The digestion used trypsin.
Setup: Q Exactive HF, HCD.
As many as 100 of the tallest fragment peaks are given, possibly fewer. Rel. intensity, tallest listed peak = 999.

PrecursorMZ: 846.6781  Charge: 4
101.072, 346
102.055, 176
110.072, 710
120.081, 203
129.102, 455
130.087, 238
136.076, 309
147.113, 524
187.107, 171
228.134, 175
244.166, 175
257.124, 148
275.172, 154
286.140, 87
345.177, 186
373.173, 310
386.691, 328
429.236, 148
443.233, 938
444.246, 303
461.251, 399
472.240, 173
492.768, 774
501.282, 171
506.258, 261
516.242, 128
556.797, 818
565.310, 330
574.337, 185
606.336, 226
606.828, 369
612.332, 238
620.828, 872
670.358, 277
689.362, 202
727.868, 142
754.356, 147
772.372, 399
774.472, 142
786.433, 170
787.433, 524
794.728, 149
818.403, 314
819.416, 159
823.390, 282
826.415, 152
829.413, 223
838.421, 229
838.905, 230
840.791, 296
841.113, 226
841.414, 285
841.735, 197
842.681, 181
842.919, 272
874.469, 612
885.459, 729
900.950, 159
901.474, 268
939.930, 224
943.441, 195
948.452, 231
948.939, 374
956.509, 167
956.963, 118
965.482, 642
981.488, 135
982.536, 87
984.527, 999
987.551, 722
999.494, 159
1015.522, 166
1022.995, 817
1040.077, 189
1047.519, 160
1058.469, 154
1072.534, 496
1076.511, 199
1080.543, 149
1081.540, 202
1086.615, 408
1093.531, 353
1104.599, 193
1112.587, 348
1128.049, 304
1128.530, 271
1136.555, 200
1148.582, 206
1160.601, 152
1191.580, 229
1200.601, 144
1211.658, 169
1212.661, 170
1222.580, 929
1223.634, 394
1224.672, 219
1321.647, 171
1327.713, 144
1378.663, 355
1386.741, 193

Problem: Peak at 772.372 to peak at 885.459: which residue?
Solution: The observed gap, 113.087, agrees with the residue mass of leucine or isoleucine (L/I), 113.084.

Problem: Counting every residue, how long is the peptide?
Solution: Residue count: 30.

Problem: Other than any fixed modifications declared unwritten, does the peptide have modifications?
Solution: Modifications to report: none.

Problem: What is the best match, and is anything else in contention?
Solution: HYRSVELVQQVDEDDAIYHVISPALSGNTK (99%)

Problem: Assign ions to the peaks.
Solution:
- Q immonium, 101.072
- E immonium, 102.055
- H immonium, 110.072
- y(1)-H2O+, 129.102
- y(1)-NH3+, 130.087
- Y immonium, 136.076
- y(1)+, 147.113
- SV internal, 187.107
- VQ internal, 228.134
- QQ internal, 257.124
- y(3)-NH3+, 345.177
- b(6)++, 386.691
- a(3)+, 429.236
- b(7)++, 443.233
- b(8)++, 492.768
- y(5)+, 506.258
- b(9)++, 556.797
- b(10)++, 620.828
- b(11)++, 670.358
- b(12)++, 727.868
- b(6)-H2O+, 754.356
- b(6)+, 772.372
- y(8)+, 787.433
- y(9)+, 874.469
- b(7)+, 885.459
- y(18)-NH3++, 956.963
- y(18)++, 965.482
- b(8)+, 984.527
- y(10)+, 987.551
- b(17)++, 999.494
- y(19)++, 1022.995
- y(20)++, 1072.534
- y(11)+, 1086.615
- b(9)+, 1112.587
- y(21)-NH3++, 1128.049
- y(21)++, 1136.555
- y(22)-H2O++, 1191.580
- y(22)++, 1200.601
- y(13)+, 1386.741